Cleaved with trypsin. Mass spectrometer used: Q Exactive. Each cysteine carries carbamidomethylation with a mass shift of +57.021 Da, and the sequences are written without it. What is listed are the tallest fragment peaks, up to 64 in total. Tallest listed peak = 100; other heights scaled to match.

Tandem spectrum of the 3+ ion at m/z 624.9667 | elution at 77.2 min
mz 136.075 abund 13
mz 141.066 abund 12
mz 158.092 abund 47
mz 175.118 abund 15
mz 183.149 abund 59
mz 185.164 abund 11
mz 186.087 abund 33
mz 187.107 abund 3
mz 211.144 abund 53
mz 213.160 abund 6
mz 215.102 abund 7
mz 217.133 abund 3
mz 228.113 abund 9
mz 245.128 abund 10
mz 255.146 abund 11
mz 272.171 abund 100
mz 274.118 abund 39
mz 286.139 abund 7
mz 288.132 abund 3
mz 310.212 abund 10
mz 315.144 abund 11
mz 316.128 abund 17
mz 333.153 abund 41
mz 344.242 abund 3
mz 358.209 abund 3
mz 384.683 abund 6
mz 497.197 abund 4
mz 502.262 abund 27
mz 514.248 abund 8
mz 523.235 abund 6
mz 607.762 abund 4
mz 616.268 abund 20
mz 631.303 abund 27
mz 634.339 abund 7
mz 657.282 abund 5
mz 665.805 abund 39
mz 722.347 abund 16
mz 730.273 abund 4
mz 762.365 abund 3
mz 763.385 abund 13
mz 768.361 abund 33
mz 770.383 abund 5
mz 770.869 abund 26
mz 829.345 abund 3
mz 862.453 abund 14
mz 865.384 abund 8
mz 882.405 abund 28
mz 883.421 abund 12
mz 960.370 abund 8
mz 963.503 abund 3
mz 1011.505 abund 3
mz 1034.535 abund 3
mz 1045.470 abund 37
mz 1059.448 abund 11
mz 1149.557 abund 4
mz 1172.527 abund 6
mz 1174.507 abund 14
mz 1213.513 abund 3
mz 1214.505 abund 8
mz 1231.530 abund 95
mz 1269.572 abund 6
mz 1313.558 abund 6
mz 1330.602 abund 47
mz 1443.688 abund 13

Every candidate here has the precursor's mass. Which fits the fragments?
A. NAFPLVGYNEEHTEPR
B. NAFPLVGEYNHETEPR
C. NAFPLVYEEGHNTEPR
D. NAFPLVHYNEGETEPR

B (NAFPLVGEYNHETEPR).

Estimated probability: 99%
Marked peaks:
  175.118 y1
  272.171 y2
  502.262 y4
  631.303 y5
  768.361 y6
  384.683 y6++
  882.405 y7
  1045.470 y8
  523.235 y8++
  1174.507 y9
  1231.530 y10
  616.268 y10++
  1330.602 y11
  665.805 y11++
  1443.688 y12
  722.347 y12++
  770.869 y13++
  514.248 y13+++
  186.087 b2
  333.153 b3
  255.146 y2-NH3
  865.384 y7-NH3
  1213.513 y10-H2O
  1214.505 y10-NH3
  607.762 y10-NH3++
  1313.558 y11-NH3
  657.282 y11-NH3++
  762.365 y13-NH3++
  315.144 b3-H2O
  316.128 b3-NH3
  158.092 a2
  183.149 internal PL-CO
  185.164 internal LV-CO
  211.144 internal PL
  213.160 internal LV
  217.133 internal FP-CO
  245.128 internal FP
  286.139 internal VGE
  310.212 internal PLV
  358.209 internal FPL
  497.197 internal HETE
  136.075 imm. Y